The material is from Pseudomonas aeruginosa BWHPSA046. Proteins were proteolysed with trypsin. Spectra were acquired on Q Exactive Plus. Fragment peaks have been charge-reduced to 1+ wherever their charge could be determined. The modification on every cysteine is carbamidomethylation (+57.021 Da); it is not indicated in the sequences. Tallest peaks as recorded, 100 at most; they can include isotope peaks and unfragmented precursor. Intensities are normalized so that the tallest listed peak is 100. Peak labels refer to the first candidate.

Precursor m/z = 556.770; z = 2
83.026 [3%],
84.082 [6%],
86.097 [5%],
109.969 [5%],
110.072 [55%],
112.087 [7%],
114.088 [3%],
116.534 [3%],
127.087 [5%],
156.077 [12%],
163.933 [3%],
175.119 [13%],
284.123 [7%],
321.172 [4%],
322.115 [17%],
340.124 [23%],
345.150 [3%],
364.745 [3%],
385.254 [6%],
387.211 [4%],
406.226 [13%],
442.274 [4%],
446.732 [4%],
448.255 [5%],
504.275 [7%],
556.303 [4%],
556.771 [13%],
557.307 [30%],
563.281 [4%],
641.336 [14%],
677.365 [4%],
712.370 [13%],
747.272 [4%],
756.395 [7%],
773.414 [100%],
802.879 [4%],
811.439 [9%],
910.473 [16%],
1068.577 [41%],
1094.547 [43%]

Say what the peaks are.
175.119 is y1 | 448.255 is y4 | 563.281 is y5 | 773.414 is y7 | 387.211 is y7++ | 910.473 is y8 | 340.124 is b3 | 756.395 is y7-NH3 | 446.732 is y8-H2O++ | 322.115 is b3-H2O | 556.771 is precursor++ | 86.097 is immonium L/I | 110.072 is immonium H | 112.087 is immonium R-NH3

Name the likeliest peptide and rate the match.
SDHPIDVSSR (confident, 99%)

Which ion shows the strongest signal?
Identity of m/z 773.414: y7 - the last 7 residues (PIDVSSR), charge 1+.

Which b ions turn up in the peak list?
b3.